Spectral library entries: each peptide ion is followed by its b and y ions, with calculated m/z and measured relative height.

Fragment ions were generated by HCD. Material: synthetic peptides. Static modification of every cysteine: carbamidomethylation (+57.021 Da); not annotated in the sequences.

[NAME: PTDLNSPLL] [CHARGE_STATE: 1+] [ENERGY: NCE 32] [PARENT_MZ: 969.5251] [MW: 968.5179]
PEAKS
199.108 120 = b2; 245.186 70 = y2;
314.135 1000 = b3; 342.239 450 = y3;
427.219 350 = b4; 429.271 160 = y4;
541.262 270 = b5; 628.294 320 = b6;
725.346 80 = b7; 838.430 30 = b8

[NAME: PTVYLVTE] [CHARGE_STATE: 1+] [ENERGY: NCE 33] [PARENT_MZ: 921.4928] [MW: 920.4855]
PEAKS
199.108 270 = b2; 249.108 140 = y2;
298.176 760 = b3; 348.177 30 = y3;
461.239 1000 = b4; 574.324 570 = b5;
673.392 120 = b6

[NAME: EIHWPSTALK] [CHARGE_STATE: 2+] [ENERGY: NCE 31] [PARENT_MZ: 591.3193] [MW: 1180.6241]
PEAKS
147.113 290 = y1; 243.134 20 = b2;
260.197 100 = y2; 331.234 40 = y3;
380.193 670 = b3; 432.282 50 = y4;
470.256 710 = y8(2+); 519.314 50 = y5;
526.798 50 = y9(2+); 566.272 160 = b4;
616.366 1000 = y6; 802.446 590 = y7;
851.405 10 = b7; 922.442 90 = b8;
939.505 110 = y8; 1035.526 20 = b9

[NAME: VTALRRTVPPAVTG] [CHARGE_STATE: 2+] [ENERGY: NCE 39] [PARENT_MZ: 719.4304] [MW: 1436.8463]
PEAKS
177.087 461 = y2; 201.123 333 = b2;
272.160 64 = b3; 276.155 51 = y3;
399.751 128 = b7(2+); 444.245 179 = y5;
449.285 64 = b8(2+); 497.811 115 = b9(2+);
527.312 51 = y10(2+); 541.298 1000 = y6;
546.338 308 = b10(2+); 581.856 474 = b11(2+);
619.372 51 = y12(2+); 631.391 167 = b12(2+);
669.896 64 = y13(2+); 681.914 90 = b13(2+)

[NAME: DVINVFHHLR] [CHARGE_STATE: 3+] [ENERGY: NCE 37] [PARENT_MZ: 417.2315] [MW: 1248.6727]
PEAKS
175.119 560 = y1; 213.135 50 = y3(2+);
215.103 270 = b2; 281.664 530 = y4(2+);
288.203 370 = y2; 355.198 240 = y5(2+);
404.732 100 = y6(2+); 425.262 930 = y3;
461.754 170 = y7(2+); 518.296 10 = y8(2+);
562.321 970 = y4; 709.389 1000 = y5;
808.458 310 = y6; 922.501 270 = y7

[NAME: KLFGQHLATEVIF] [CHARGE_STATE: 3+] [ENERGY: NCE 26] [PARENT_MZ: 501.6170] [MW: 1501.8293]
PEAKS
166.086 560 = y1; 279.170 70 = y2;
448.261 10 = b8(2+); 498.785 30 = b9(2+);
563.306 490 = b10(2+); 612.840 1000 = b11(2+);
669.382 270 = b12(2+); 1125.605 20 = b10;
1224.674 30 = b11

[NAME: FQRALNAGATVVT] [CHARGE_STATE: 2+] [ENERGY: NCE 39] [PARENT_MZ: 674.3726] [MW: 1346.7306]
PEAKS
120.066 426 = y1; 219.134 852 = y2;
276.134 222 = b2; 365.703 278 = b6(2+);
401.222 222 = b7(2+); 429.733 463 = b8(2+);
432.235 463 = b3; 465.251 167 = b9(2+);
503.272 278 = b4; 515.775 148 = b10(2+);
616.357 444 = b5; 730.399 907 = b6;
801.437 778 = b7; 858.458 1000 = b8;
929.495 759 = b9; 1030.543 1000 = b10;
1129.611 333 = b11; 1200.670 93 = y12

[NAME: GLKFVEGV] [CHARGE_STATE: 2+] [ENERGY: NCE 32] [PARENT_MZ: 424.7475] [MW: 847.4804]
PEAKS
118.086 960 = y1; 171.113 130 = b2;
175.108 1000 = y2; 299.208 120 = b3;
304.150 60 = y3; 403.219 50 = y4;
446.276 430 = b4; 545.345 350 = b5;
674.387 160 = b6; 678.382 440 = y6;
731.409 140 = b7

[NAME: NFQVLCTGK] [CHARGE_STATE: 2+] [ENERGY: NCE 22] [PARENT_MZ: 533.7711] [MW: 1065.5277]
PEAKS
147.113 20 = y1; 204.134 40 = y2;
262.119 410 = b2; 305.182 80 = y3;
390.177 320 = b3; 403.215 80 = y7(2+);
465.213 230 = y4; 476.750 230 = y8(2+);
489.246 180 = b4; 578.297 480 = y5;
602.330 60 = b5; 677.365 650 = y6;
762.360 20 = b6; 805.424 1000 = y7;
863.408 10 = b7; 952.492 20 = y8

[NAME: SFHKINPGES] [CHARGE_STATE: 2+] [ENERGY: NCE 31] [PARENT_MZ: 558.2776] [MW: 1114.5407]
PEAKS
106.050 90 = y1; 235.092 30 = y2;
235.108 40 = b2; 372.167 260 = b3;
389.167 560 = y4; 412.724 90 = b7(2+);
441.235 1000 = b8(2+); 500.262 120 = b4;
503.210 60 = y5; 505.756 980 = b9(2+);
514.762 130 = y9(2+); 613.346 160 = b5;
727.389 420 = b6; 744.389 220 = y7;
881.448 360 = y8; 1010.505 40 = b9